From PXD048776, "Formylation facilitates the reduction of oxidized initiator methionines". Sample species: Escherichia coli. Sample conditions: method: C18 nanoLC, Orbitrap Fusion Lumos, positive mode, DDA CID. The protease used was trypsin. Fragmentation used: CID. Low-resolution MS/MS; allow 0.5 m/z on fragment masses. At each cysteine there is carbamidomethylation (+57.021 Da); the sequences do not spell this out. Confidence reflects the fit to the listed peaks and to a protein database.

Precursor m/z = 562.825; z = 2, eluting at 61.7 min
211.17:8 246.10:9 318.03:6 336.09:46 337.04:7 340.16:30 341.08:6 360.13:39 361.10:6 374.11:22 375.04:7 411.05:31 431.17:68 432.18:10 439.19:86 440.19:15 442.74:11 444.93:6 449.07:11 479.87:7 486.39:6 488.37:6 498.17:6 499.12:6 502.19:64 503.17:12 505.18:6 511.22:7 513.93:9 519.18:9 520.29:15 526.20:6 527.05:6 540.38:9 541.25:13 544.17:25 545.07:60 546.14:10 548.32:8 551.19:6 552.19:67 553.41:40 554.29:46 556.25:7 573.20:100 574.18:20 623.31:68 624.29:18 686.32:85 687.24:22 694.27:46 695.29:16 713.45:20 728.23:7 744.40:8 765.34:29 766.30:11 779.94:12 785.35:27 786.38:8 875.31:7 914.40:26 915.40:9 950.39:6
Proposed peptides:
1) [Delta:H(2)C(2)]-LAEVLAAANAR, 90%
Intensity explained: 67%; Bonds covered: 9 of 10; From protein: Large ribosomal subunit protein bL9 (rplI, P0A7R3); Order taken from the database: L1-A2
Marked peaks:
211.17 8 b2
246.10 9 y2
318.03 6 ?
336.09 46 ?
337.04 7 ?
340.16 30 b3
341.08 6 ?
360.13 39 y3
361.10 6 y3 isotope
374.11 22 ?
375.04 7 ?
411.05 31 ?
431.17 68 y4
432.18 10 y4 isotope
439.19 86 b4
440.19 15 b4 isotope
442.74 11 ?
444.93 6 ?
449.07 11 ?
479.87 7 ?
486.39 6 ?
488.37 6 ?
498.17 6 ?
499.12 6 ?
502.19 64 y5
503.17 12 y5 isotope
505.18 6 ?
511.22 7 ?
513.93 9 ?
519.18 9 ?
520.29 15 ?
526.20 6 ?
527.05 6 ?
540.38 9 ?
541.25 13 ?
544.17 25 ?
545.07 60 ?
546.14 10 ?
548.32 8 ?
551.19 6 ?
552.19 67 b5
553.41 40 ?
554.29 46 parent-H2O++
556.25 7 y6-NH3
573.20 100 y6
574.18 20 y6 isotope
623.31 68 b6
624.29 18 b6 isotope
686.32 85 y7
687.24 22 y7 isotope
694.27 46 b7
695.29 16 b7 isotope
713.45 20 ?
728.23 7 ?
744.40 8 ?
765.34 29 b8
766.30 11 b8 isotope
779.94 12 ?
785.35 27 y8
786.38 8 y8 isotope
875.31 7 ?
914.40 26 y9
915.40 9 y9 isotope
950.39 6 b10